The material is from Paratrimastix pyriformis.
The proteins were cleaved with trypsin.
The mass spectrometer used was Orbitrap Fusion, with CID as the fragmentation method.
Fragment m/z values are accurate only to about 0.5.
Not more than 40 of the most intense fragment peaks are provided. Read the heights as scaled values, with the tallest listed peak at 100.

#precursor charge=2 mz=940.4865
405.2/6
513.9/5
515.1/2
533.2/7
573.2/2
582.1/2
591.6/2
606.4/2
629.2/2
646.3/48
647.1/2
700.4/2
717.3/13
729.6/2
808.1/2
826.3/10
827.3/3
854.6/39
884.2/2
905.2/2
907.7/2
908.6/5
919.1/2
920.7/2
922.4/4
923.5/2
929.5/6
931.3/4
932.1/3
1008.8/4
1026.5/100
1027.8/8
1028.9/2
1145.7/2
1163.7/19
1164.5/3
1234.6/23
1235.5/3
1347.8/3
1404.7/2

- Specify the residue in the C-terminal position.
  Arginine, R.

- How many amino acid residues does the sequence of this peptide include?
  Number of residues: 17.

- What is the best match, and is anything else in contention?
  (ac)-SQFQLAHPPADGITTVR
Assignment confidence: confident, 99%
Competing matches: none

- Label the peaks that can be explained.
  405.2 -> b3, 513.9 -> y10^2+, 533.2 -> b4, 646.3 -> b5 or y6, 700.4 -> b6-NH3, 717.3 -> b6, 826.3 -> a7, 854.6 -> b7, 929.5 -> y9, 1026.5 -> y10, 1163.7 -> y11, 1164.5 -> y11 iso1, 1234.6 -> y12 or b11, 1347.8 -> y13, 1404.7 -> b13

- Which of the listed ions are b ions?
  b3, b4, b6, b7 and b13.